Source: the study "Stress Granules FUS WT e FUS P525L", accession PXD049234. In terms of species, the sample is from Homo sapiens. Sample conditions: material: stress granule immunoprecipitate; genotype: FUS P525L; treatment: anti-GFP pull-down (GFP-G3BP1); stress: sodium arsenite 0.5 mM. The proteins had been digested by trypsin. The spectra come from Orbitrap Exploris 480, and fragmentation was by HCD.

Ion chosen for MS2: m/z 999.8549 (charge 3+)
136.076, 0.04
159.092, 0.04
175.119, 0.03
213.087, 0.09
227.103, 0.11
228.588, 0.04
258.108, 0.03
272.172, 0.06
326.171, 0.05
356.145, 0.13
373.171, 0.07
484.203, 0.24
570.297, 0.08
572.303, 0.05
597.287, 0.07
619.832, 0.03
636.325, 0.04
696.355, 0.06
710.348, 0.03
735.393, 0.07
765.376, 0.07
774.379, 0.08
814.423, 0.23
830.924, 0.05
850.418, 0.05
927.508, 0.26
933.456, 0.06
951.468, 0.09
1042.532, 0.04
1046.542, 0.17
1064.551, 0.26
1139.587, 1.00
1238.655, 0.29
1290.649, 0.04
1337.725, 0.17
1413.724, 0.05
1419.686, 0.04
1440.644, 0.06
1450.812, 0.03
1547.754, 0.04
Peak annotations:
159.092	immonium W
175.119	y1
213.087	internal-PD
227.103	internal-PE
258.108	internal-EQ
272.172	y2
326.171	internal-PDL
356.145	internal-PEE
484.203	internal-PEEQ
570.297	y10^2
572.303	b10-18^2
597.287	internal-PEEQL
619.832	y11^2
636.325	b5
696.355	internal-PEEQLV
710.348	b12^2
735.393	b6
765.376	b13-18^2
774.379	b13^2
814.423	y7
830.924	b14^2
850.418	b7
927.508	y8
933.456	b8-18
951.468	b8
1042.532	y9
1046.542	b9-18
1064.551	b9
1139.587	y10
1238.655	y11
1290.649	b11
1337.725	y12
1419.686	b12
1450.812	y13
1547.754	b13
ID: LWHQAVDTLPEEQLVVPDLPTC(+57.02)ALPR, probability 99%
Mods: carbamidomethylation on C22
Error: -0.0 ppm
Share of listed intensity explained: 95%
Cleavages seen: 16 of 25
Species: Homo sapiens
Neutral mass: 2996.543 Da